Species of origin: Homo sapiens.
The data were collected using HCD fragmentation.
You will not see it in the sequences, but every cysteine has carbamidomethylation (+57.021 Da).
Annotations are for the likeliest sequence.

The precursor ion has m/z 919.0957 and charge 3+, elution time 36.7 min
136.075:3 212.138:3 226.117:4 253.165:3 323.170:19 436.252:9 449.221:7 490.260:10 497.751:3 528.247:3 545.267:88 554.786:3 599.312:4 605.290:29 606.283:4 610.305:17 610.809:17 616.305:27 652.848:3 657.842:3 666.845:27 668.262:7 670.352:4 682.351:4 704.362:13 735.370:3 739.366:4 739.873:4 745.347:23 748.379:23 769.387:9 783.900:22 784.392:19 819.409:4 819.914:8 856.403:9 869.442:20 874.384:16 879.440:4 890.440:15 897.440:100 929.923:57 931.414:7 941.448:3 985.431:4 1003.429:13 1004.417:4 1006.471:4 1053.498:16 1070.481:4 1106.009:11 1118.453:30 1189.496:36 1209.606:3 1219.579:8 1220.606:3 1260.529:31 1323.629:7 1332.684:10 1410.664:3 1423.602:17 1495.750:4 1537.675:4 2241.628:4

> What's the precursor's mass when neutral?
The neutral mass is 2754.265 Da, from (m/z − 1.00728) × 3.

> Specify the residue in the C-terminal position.
Aspartate [D].

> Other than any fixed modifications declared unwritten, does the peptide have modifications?
No modification to report.

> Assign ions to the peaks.
545.267 -> y5, 616.305 -> y6, 745.347 -> y7, 874.384 -> y8, 1003.429 -> y9, 1118.453 -> y10, 1189.496 -> y11, 1260.529 -> y12, 1423.602 -> y13, 929.923 -> y17 2+, 682.351 -> b6, 769.387 -> b7, 897.440 -> b8, 449.221 -> b8 2+, 497.751 -> b9 2+, 610.305 -> b11 2+, 1332.684 -> b12, 666.845 -> b12 2+, 1495.750 -> b13, 748.379 -> b13 2+, 783.900 -> b14 2+, 819.409 -> b15 2+, 941.448 -> b17 2+, 1070.481 -> b19 2+, 1106.009 -> b20 2+, 528.247 -> y5-NH3, 985.431 -> y9-H2O, 253.165 -> b2-NH3, 879.440 -> b8-H2O, 657.842 -> b12-H2O 2+, 739.366 -> b13-H2O 2+, 739.873 -> b13-NH3 2+, 869.442 -> a8, 226.117 -> int(QP), 323.170 -> int(QPP), 436.252 -> int(PPQL), 670.352 -> int(PPQLYA), 136.075 -> Imm-Y, 610.809 -> b11 2+ isotope, 819.914 -> b15 2+ isotope

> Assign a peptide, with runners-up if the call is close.
IRGPEESQPPQLYAADEEEAPGTRD
Match confidence: firm